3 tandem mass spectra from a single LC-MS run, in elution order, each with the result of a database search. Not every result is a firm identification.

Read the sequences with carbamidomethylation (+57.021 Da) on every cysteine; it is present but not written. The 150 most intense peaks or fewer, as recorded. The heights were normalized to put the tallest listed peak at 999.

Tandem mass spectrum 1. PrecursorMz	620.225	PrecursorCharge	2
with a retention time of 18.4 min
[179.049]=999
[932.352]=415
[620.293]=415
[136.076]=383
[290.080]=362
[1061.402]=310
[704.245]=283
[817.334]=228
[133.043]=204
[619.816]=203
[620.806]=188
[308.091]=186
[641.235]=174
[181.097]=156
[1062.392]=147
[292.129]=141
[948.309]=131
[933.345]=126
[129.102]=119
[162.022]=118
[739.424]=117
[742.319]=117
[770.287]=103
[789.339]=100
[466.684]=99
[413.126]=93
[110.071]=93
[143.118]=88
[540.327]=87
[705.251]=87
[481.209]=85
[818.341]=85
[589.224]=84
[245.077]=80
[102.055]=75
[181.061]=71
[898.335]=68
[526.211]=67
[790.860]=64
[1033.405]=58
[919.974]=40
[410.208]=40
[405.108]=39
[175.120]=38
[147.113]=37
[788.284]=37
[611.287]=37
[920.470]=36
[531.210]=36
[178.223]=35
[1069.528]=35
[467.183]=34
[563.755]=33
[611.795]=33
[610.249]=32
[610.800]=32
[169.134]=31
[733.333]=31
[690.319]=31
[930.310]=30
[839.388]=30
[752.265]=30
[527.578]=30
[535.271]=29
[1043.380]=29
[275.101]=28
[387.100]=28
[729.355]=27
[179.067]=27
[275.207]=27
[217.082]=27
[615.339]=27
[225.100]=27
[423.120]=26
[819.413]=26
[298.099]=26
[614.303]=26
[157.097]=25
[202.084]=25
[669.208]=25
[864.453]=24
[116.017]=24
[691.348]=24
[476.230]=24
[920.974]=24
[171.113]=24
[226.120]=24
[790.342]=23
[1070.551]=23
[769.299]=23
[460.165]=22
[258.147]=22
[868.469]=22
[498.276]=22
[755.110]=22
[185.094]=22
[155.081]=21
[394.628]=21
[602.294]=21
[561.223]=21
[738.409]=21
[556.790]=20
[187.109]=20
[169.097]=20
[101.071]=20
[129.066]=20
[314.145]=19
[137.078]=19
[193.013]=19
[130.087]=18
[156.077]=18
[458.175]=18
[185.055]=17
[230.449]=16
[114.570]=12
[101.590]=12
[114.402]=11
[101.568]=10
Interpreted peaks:
179.049: y1
308.091: y2
423.120: y3
788.284: y6
948.309: y7
292.129: b2
589.224: b4
704.245: b5
817.334: b6
932.352: b7
466.684: b7^2+
1061.402: b8
531.210: b8^2+
290.080: y2-18
405.108: y3-18
770.287: y6-18
930.310: y7-18
275.101: b2-17
458.175: b7-17^2+
1043.380: b8-18
561.223: a4
789.339: a6
1033.405: a8
217.082: int DE-28
245.077: int DE
298.099: int CH
413.126: int CHD
481.209: int HDID
526.211: int CHDI
101.071: immonium Q
102.055: immonium E
110.071: immonium H
133.043: immonium C(cam)
136.076: immonium Y
137.078: immonium Y iso1
467.183: b7^2+ iso1
705.251: b5 iso1
790.342: a6 iso1
818.341: b6 iso1
933.345: b7 iso1
1062.392: b8 iso1
Match: YQCHDIDEC - firm
Theoretical neutral mass: 1238.4332 Da
Bond coverage: 7 of 8
Observed mass: 1238.435 Da

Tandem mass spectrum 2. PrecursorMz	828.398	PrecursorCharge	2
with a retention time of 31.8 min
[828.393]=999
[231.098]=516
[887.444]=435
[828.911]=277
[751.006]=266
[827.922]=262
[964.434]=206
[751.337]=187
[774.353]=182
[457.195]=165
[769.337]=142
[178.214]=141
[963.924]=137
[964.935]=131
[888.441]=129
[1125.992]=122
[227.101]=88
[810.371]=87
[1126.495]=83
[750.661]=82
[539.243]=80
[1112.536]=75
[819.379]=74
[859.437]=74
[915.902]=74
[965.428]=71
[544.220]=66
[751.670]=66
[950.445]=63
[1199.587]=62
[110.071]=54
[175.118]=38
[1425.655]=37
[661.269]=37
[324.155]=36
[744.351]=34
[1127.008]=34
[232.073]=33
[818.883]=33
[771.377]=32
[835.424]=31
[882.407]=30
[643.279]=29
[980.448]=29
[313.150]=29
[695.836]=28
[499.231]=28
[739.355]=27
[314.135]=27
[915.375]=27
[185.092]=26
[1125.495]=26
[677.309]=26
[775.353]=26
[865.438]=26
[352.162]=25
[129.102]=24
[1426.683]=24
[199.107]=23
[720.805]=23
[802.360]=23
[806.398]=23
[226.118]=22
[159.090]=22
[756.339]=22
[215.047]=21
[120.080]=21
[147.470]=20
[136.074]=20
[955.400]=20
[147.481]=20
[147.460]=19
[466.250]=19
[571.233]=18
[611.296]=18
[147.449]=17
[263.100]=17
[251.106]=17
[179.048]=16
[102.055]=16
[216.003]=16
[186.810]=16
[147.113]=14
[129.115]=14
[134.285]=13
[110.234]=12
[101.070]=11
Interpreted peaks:
231.098: y2
457.195: y4
544.220: y5
769.337: y7
882.407: y8
611.296: b5
774.353: b6
887.444: b7
1112.536: b9
1199.587: b10
1425.655: b12
751.337: y7-18
756.339: b6-18
859.437: a7
819.379: prec-18^2+
828.393: prec^2+
185.092: int SP
199.107: int PE-28
226.118: int PQ
227.101: int PE
313.150: int PQS
314.135: int SPE
324.155: int PEP
539.243: int PQSPE
101.070: immonium Q
102.055: immonium E
110.071: immonium H
136.074: immonium Y
775.353: b6 iso1
888.441: b7 iso1
Match: LISHCYIPQSPEPD - fair
Observed mass: 1654.781 Da

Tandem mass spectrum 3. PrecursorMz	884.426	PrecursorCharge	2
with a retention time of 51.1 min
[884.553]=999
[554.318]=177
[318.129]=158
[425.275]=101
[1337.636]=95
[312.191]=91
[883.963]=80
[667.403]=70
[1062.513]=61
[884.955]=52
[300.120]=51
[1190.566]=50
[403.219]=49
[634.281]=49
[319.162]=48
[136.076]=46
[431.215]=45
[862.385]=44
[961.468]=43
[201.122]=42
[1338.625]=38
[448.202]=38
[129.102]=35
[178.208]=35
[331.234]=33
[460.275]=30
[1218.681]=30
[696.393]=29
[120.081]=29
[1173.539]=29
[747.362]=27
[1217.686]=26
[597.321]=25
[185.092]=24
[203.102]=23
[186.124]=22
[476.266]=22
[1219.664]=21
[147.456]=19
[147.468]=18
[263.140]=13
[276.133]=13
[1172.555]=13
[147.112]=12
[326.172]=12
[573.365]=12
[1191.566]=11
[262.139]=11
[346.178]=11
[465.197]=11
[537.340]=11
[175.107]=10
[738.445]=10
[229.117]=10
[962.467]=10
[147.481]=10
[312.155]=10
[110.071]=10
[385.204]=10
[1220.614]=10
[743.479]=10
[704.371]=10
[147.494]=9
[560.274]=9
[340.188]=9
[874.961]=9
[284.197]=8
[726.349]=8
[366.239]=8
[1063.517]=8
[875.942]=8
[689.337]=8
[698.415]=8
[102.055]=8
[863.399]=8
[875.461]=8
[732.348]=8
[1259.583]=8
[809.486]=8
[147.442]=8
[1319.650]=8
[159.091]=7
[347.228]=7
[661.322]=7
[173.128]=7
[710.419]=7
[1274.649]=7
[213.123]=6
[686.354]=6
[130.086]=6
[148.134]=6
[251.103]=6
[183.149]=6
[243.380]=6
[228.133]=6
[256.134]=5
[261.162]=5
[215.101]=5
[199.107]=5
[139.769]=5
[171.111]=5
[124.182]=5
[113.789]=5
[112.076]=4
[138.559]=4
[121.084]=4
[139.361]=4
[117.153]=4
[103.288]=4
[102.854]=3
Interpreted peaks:
262.139: y2
319.162: y3
448.202: y4
634.281: y5
747.362: y6
862.385: y7
961.468: y8
1062.513: y9
1190.566: y10
1337.636: y11
203.102: b2
318.129: b3
431.215: b4
1172.555: y10-18
1173.539: y10-17
1319.650: y11-18
185.092: b2-18
300.120: b3-18
560.274: b5-18
175.107: a2
403.219: a4
102.055: immonium E
120.081: immonium F
159.091: immonium W
121.084: immonium F iso1
863.399: y7 iso1
962.467: y8 iso1
1063.517: y9 iso1
1191.566: y10 iso1
1338.625: y11 iso1
Match: TTDIFQTVDLWEGKD - firm
Theoretical neutral mass: 1766.8363 Da
Bond coverage: 12 of 14
Observed mass: 1766.837 Da

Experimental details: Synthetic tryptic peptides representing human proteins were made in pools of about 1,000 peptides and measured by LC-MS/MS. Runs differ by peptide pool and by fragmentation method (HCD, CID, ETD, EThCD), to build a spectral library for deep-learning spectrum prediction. Conditions of this sample: run type: standard; material: synthetic tryptic peptide pool. The spectra come from Orbitrap Fusion ETD, and fragmentation was by HCD. Sample: chemically synthesised peptides.